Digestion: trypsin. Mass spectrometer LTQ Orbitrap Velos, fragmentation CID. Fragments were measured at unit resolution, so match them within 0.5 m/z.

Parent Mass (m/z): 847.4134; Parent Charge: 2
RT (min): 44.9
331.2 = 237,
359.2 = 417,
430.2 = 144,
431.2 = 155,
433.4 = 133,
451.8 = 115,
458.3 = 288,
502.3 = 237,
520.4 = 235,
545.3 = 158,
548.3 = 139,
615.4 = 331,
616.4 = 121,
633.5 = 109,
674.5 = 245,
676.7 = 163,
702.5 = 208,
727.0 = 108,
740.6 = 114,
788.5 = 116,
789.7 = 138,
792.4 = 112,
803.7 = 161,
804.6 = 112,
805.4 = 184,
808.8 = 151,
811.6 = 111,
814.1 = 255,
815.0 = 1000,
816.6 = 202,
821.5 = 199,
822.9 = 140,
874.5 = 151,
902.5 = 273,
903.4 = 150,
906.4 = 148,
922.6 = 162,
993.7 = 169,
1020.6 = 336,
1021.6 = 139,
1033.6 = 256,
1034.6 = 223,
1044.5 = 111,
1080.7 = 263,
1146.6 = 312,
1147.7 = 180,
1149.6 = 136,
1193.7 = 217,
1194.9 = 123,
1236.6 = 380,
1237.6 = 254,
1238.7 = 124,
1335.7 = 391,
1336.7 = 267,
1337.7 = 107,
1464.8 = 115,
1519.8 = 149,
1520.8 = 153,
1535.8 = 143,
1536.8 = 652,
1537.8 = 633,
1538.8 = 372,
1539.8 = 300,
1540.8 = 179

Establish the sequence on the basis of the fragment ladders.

Precursor m/z 847.4134 at 2+ works out to 1692.812 Da neutral mass.

In the y series, reading runs from the C-terminus and begins at water plus a proton (19.018):
y? 548.3: +529.3 = a stretch of undetermined residues
y? 792.4: +244.1 = possibly D + E, or F + P, or L/I + M, or M(+15.99) + P
y? 906.4: +114.0 = N
y? 1020.6: +114.2 = N
y? 1149.6: +129.0 = E
y? 1236.6: +87.0 = S
y? 1335.7: +99.1 = V
Going from the last y ion to the whole peptide (MH+): 358.1 = E with the terminal +229.16

From the N-terminus, the b series, with one proton (1.007) as its origin:
b1 359.2: +358.2 = E with the terminal +229.16
b2 458.3: +99.1 = V
b3 545.3: +87.0 = S
b4 674.5: +129.2 = E
b5 788.5: +114.0 = N
b6 902.5: +114.0 = N
b7 1033.6: +131.1 = M
b8 1146.6: +113.0 = L/I
b? 1519.8: +373.2 = a stretch of undetermined residues
The whole peptide (MH+ - H2O) lies 156.0 above the last b ion, matching R

Result: (+229.16)-EVSENNML[gap 373.2]R, incomplete where a mass is shown. L = Leu or Ile.

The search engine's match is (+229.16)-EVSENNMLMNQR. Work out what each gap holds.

- MNQ: calculated 373.142, observed 373.2
Its calculated mass is 1692.813 Da, and the precursor gives 1692.812.

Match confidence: 99%
Fragment annotation: y(4) = 548.3, y(6) = 792.4, y(7) = 906.4, y(8) = 1020.6, y(9) = 1149.6, y(10) = 1236.6, y(11) = 1335.7, b(1) = 359.2, b(2) = 458.3, b(3) = 545.3, b(4) = 674.5, b(5) = 788.5, b(6) = 902.5, b(7) = 1033.6, b(8) = 1146.6, b(11) = 1519.8, a(6) = 874.5, b(6) iso1 = 903.4, y(8) iso1 = 1021.6, b(8) iso1 = 1147.7, y(10) iso1 = 1237.6, y(11) iso1 = 1336.7, b(11) iso1 = 1520.8